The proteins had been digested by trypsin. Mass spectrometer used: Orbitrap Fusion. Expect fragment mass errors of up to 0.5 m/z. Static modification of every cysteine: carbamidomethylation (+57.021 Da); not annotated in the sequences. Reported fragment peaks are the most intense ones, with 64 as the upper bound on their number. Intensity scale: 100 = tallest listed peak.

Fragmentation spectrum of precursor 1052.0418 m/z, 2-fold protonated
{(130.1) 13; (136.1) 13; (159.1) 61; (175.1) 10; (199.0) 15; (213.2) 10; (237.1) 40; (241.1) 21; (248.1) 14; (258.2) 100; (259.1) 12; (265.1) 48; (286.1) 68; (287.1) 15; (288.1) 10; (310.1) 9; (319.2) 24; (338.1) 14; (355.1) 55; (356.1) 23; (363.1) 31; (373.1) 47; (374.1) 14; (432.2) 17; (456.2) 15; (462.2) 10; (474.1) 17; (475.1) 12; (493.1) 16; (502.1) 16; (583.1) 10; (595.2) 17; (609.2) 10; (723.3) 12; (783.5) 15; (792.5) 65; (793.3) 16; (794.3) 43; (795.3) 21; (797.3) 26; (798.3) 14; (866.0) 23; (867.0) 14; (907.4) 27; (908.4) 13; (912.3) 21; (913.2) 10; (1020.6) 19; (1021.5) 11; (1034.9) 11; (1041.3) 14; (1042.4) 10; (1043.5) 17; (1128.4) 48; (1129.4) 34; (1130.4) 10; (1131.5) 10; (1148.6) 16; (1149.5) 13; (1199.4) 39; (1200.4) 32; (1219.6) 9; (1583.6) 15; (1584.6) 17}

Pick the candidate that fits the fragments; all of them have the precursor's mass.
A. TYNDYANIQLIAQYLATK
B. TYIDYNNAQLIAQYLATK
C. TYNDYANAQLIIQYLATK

B, sequence TYIDYNNAQLIAQYLATK. b and y ions that find a matching peak: 10 for A, 12 for B and 8 for C.

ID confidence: confident, 99%
Ion assignments: 130.1 is y1-17, 136.1 is imm. Y, 237.1 is a2, 248.1 is y2, 265.1 is b2, 319.2 is y3, 432.2 is y4, 493.1 is b4, 595.2 is y5, 723.3 is y6, 794.3 is y7, 795.3 is y7+i, 907.4 is y8, 908.4 is y8+i, 1020.6 is y9, 1021.5 is y9+i, 1148.6 is y10, 1149.5 is y10+i, 1219.6 is y11